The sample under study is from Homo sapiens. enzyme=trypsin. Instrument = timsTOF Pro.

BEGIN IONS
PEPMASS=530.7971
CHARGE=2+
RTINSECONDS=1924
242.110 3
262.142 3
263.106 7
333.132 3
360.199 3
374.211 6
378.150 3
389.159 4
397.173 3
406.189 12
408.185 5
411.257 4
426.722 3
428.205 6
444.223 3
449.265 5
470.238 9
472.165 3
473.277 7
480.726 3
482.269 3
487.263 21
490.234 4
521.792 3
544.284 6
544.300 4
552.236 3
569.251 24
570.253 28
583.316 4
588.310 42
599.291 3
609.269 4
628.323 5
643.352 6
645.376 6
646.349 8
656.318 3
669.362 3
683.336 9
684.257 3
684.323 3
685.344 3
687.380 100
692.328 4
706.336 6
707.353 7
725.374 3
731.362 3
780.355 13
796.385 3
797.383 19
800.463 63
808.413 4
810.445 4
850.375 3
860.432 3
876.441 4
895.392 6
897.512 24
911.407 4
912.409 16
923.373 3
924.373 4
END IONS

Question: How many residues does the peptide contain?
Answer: Number of residues: 9.

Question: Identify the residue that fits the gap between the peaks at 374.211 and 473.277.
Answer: Difference 99.066, in line with valine (V) (residue mass 99.068).

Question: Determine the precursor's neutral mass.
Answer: It comes to 1059.580 Da, via (m/z − 1.00728) × 2.

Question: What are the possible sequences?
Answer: YPIVTPSQR
Conf.: 0.99
Next best: none in contention

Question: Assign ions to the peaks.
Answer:
y6	687.380
y7	800.463
y5	588.310
y8	897.512
y4	487.263
y4-17	470.238
b4	473.277
b3	374.211
y8^2	449.265
precursor-18^2	521.792

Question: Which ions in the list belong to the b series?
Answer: b3 and b4.

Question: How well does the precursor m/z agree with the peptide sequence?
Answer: Expected m/z 530.7929; deviation +7.9 ppm.

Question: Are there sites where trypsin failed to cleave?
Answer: The peptide contains none.

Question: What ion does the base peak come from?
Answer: The identity of the m/z 687.380 peak is y6: the last 6 residues (VTPSQR), charge 1+.